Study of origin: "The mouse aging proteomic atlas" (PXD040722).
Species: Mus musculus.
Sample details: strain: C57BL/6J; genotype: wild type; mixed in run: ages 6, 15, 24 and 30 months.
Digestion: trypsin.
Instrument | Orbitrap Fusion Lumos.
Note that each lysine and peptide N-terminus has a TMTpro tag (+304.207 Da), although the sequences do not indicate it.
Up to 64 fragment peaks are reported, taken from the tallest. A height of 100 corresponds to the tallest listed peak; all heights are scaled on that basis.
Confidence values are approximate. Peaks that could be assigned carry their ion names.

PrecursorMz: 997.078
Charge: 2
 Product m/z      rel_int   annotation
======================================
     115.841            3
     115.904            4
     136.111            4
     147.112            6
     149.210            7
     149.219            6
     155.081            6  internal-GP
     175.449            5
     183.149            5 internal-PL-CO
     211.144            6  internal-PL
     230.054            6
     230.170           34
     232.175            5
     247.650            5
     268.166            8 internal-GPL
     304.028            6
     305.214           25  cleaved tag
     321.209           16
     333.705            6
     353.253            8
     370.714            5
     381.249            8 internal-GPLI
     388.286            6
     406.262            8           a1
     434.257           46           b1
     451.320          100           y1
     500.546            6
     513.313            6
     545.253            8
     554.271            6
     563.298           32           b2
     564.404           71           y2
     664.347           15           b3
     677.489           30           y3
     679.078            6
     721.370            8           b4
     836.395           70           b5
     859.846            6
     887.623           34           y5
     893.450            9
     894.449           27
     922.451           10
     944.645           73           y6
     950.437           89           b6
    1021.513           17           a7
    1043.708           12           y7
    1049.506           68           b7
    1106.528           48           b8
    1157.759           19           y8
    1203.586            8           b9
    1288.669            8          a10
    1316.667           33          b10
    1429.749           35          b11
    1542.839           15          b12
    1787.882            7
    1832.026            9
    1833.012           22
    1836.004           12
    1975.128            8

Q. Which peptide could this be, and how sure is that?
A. EETGDNVGPLIIK, probability 99%